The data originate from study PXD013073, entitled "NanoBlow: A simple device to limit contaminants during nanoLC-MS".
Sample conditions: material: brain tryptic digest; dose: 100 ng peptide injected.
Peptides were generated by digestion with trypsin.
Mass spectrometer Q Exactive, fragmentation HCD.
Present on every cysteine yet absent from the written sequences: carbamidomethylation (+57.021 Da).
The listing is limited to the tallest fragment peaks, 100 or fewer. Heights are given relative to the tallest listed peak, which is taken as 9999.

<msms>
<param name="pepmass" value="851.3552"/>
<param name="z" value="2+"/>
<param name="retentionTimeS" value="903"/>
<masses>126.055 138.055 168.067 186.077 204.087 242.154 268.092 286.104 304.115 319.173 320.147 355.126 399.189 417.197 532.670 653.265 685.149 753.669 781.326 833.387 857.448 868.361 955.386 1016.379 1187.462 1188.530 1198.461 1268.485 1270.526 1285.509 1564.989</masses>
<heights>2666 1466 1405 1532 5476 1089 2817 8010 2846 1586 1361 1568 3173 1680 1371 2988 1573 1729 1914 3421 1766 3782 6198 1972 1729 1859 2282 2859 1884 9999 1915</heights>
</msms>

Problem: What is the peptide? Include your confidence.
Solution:
- DSTISNESSQSCSSGR - 0.99

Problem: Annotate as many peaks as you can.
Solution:
286.104 → b3-H2O
304.115 → b3
319.173 → y3
399.189 → b4-H2O
417.197 → b4
653.265 → y6
781.326 → y7
868.361 → y8
955.386 → y9
1198.461 → y11
1268.485 → y12-NH3
1285.509 → y12

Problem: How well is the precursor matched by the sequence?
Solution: We calculate m/z 851.3527, so the error is +3.0 ppm.

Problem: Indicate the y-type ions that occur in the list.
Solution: y3, y6, y7, y8, y9, y11 and y12.